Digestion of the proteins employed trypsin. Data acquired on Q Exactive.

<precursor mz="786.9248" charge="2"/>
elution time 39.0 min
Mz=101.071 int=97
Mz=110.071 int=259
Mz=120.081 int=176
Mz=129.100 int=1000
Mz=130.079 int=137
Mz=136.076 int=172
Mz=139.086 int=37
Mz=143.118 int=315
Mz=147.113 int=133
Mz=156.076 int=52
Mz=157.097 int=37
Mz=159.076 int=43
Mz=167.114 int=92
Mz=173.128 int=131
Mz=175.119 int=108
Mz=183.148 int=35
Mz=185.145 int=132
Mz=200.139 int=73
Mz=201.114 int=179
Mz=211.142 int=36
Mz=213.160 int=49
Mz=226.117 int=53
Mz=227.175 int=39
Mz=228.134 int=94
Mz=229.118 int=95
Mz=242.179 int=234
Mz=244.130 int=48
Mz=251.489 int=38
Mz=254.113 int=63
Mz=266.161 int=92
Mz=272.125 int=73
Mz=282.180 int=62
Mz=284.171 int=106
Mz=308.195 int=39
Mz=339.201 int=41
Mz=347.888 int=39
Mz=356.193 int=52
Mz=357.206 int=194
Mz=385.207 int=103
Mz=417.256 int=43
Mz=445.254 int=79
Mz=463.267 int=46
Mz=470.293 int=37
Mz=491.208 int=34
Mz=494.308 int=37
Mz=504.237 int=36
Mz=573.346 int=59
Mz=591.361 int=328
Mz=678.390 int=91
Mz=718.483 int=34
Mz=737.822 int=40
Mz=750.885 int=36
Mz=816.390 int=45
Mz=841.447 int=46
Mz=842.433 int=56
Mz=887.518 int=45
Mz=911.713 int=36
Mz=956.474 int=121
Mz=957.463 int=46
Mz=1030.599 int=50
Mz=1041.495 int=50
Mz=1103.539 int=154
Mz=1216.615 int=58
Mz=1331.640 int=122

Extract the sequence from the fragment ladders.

The neutral mass is 1571.835 Da for the 2+ precursor at m/z 786.9248.

y series | from C-terminus | start H2O + H+ (19.018):
y1 147.113: +128.095 = K
y2 284.171: +137.058 = H
y4 494.308: +210.137 = a mass that would fit L/I + P
y5 591.361: +97.053 = P
y6 678.390: +87.029 = S
y7 841.447: +163.057 = Y
y8 956.474: +115.027 = D
y9 1103.539: +147.065 = F
y10 1216.615: +113.076 = L/I
y11 1331.640: +115.025 = D
Delta mass, final y ion to intact peptide (MH+): 241.20 = a gap of unknown composition

b-ion series, N-terminus onward, starting at 1.007 (a proton):
b2 242.179: +241.172 = a mass that would fit K + L/I
b3 357.206: +115.027 = D
b4 470.293: +113.087 = L/I

These steps get as far as [241.172 Da]DLFDYSP[210.137 Da]HK, leaving the gaps open. L stands for leucine or isoleucine, which have the same mass.

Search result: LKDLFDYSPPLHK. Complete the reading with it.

The gap of 241.172 is LK, calculated 241.179.
The gap of 210.137 is PL, calculated 210.137.
Peptide mass: 1571.835 Da (calculated).

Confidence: 99%
Peak annotations:
| m/z | ion |
|---|---|
| 147.11 | y1 +K |
| 284.17 | y2 +H |
| 494.31 | y4 +PL |
| 591.36 | y5 +P |
| 678.39 | y6 +S |
| 841.45 | y7 +Y |
| 956.47 | y8 +D |
| 1103.54 | y9 +F |
| 1216.62 | y10 +L |
| 1331.64 | y11 +D |
| 242.18 | b2 +LK |
| 357.21 | b3 +D |
| 470.29 | b4 +L |
| 129.10 | y1-H2O |
| 266.16 | y2-H2O |
| 339.20 | b3-H2O |
| 308.20 | internal PPL |
| 445.25 | internal PPLH |
| 491.21 | internal DLFD |
| 110.07 | imm. H |
| 120.08 | imm. F |
| 136.08 | imm. Y |